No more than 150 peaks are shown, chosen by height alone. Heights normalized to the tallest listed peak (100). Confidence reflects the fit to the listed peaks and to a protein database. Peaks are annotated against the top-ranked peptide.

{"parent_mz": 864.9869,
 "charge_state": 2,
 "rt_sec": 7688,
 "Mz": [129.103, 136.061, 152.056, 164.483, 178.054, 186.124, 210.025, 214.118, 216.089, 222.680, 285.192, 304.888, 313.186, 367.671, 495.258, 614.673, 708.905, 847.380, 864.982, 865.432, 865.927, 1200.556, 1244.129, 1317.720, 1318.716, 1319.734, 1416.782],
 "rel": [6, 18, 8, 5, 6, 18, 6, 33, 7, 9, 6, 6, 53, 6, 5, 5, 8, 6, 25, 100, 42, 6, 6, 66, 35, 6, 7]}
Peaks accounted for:
1317.720	y_12
1416.782	y_13 +V
214.118	b_2 +NV
313.186	b_3 +V
186.124	a_2
285.192	a_3
864.982	p^2+
1318.716	y_12 M+1
Match: NVVVPTKIIAGEFGER [about even]
Neutral mass: 1727.959 Da

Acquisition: The sample originates from Staphylococcus aureus. The proteins underwent trypsin digestion.